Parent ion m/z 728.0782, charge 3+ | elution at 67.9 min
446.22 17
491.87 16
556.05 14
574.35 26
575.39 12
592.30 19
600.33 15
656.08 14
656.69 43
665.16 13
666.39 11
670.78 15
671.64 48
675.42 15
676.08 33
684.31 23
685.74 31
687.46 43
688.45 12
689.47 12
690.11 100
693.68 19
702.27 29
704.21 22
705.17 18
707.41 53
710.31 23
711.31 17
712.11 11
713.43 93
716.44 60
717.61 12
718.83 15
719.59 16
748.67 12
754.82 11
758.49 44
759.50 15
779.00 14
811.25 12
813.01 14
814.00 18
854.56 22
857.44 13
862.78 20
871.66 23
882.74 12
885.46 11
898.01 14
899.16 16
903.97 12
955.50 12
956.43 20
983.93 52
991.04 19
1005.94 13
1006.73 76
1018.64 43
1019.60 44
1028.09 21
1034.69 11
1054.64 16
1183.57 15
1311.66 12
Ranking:
- NASSLLD(cam)LLGSENLKAKPVR (prob. 25%)
- (cam)-NASSLLDLLGSENLKAKPVR (prob. 10%)
Positional isomers that this scan does not fully resolve.
What each peak is, assuming the first:
600.33: y11++
656.69: y12++
690.11: y19+++
713.43: y13++
758.49: b7+
759.50: b7+ iso1
955.50: y17++ or b18++
1034.69: y19++
1054.64: y9+
1311.66: y12+

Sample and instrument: Sample from Mus musculus. Sample details: strain: C57BL/6J; material: soleus muscle; treatment: hindlimb unloading. The digesting enzyme was trypsin. Acquired on LTQ Orbitrap Elite. Fragment masses are of low resolution, good to about 0.5 m/z.